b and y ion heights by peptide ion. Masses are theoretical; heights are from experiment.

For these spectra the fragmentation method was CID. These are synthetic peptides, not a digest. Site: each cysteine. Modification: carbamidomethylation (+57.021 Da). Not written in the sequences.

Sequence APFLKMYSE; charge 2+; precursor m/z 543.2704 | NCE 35
169.097 4 b2
235.092 11 y2
316.166 8 b3
329.149 1 y5++
398.156 3 y3
426.228 1 b7++
429.250 15 b4
459.225 23 y7++
469.744 4 b8++
507.752 100 y8++
529.196 8 y4
557.345 3 b5
657.291 32 y5
688.385 4 b6
770.375 25 y6
851.448 17 b7
917.444 36 y7
938.480 12 b8
1014.496 1 y8

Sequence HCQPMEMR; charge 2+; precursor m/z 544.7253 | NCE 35
175.119 4 y1
262.108 1 b4++
298.097 48 b2
306.159 67 y2
396.181 4 y6++
426.155 13 b3
435.202 4 y3
457.669 2 b7++
476.196 30 y7++
523.208 6 b4
566.242 2 y4
654.249 4 b5
663.295 100 y5
783.291 57 b6
791.354 87 y6
914.332 7 b7
951.385 58 y7

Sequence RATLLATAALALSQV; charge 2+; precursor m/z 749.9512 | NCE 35
228.146 3 b2
246.145 5 y2
329.193 3 b3
333.177 17 y3
399.745 4 b8++
435.264 7 b9++
442.277 4 b4
446.261 11 y4
491.806 33 b10++
517.298 18 y5
527.324 100 b11++
555.361 10 b5
583.866 69 b12++
626.398 22 b6
627.382 45 b13++
630.382 12 y6
691.412 30 b14++
701.419 12 y7
727.446 15 b7
772.456 6 y8
798.483 18 b8
869.520 25 b9
873.504 8 y9
944.541 5 y10
982.604 57 b10
1053.641 50 b11
1057.625 4 y11
1166.726 60 b12
1253.758 21 b13

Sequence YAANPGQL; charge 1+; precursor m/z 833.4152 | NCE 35
317.182 1 y3
414.235 100 y4
420.188 8 b4
517.241 3 b5
528.278 18 y5
574.262 6 b6
599.315 7 y6
702.321 33 b7

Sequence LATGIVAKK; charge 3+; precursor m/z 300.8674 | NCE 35
147.113 1 y1
185.128 16 b2
223.160 4 y4++
279.702 9 y5++
308.213 1 y6++
346.245 5 y3
358.737 100 y7++
377.745 1 b8++
394.255 53 y8++
445.313 3 y4
456.282 3 b5

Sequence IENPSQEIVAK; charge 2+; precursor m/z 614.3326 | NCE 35
218.150 2 y2
243.134 23 b2
280.176 2 y5++
317.218 4 y3
357.177 26 b3
430.302 4 y4
436.248 9 y8++
454.230 1 b4
493.269 100 y9++
541.262 4 b5
557.791 8 y10++
559.345 9 y5
669.320 3 b6
687.404 9 y6
774.436 5 y7
798.363 3 b7
871.488 92 y8
911.447 4 b8
985.531 59 y9
1010.515 4 b9
1081.552 4 b10
1114.574 2 y10

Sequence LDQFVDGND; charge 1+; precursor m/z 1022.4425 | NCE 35
357.177 10 b3
420.136 4 y4
504.245 30 b4
519.205 19 y5
603.314 100 b5
666.273 31 y6
718.341 98 b6
775.362 26 b7
794.332 29 y7
889.405 97 b8

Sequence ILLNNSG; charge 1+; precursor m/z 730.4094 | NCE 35
227.175 7 b2
277.114 2 y3
340.259 8 b3
391.157 42 y4
454.302 40 b4
504.241 100 y5
568.345 93 b5
617.325 19 y6
655.377 64 b6

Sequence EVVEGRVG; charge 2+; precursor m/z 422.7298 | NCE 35
175.108 7 y2
229.118 31 b2
259.140 3 y5++
308.674 76 y6++
328.187 9 b3
331.209 7 y3
358.208 2 y7++
385.214 5 b7++
388.230 100 y4
457.229 4 b4
517.273 86 y5
616.341 37 y6
670.352 1 b6
715.410 1 y7

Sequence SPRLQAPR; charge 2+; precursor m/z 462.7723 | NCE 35
175.119 14 y1
185.092 3 b2
227.642 2 b4++
272.172 11 y2
341.193 42 b3
343.209 10 y3
370.730 15 y6++
375.716 6 b7++
419.256 10 y7++
454.277 82 b4
471.267 11 y4
582.336 12 b5
584.352 100 y5
653.373 33 b6
750.426 12 b7

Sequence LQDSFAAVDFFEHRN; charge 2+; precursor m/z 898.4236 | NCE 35
289.162 3 y2
357.177 11 b3
426.221 23 y3
444.209 3 b4
532.251 6 y8++
555.263 26 y4
567.770 20 y9++
591.277 11 b5
603.289 11 y10++
662.314 11 b6
676.823 6 y11++
702.332 29 y5
720.339 51 y12++
733.352 11 b7
754.346 9 b13++
777.852 37 y13++
832.420 86 b8
841.882 37 y14++
849.400 89 y6
947.447 29 b9
964.427 100 y7
1063.496 57 y8
1094.515 9 b10
1134.533 60 y9
1205.570 54 y10
1241.584 6 b11
1352.638 11 y11
1370.626 6 b12
1439.670 6 y12
1507.685 11 b13
1554.697 14 y13

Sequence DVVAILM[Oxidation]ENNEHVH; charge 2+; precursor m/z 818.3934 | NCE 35
255.145 4 y2
314.171 24 b3
385.208 50 b4
392.204 18 y3
439.691 1 y7++
498.292 38 b5
513.209 6 y8++
521.247 13 y4
569.751 7 y9++
611.376 19 b6
626.293 20 y10++
635.290 21 y5
661.812 57 y11++
691.324 5 b12++
711.346 44 y12++
740.859 14 b13++
749.333 36 y6
758.412 23 b7
760.880 13 y13++
878.375 40 y7
887.454 11 b8
1001.497 6 b9
1025.411 74 y8
1115.540 10 b10
1138.495 100 y9
1244.583 14 b11
1251.579 20 y10
1322.616 15 y11
1381.642 7 b12
1421.684 1 y12
1480.710 25 b13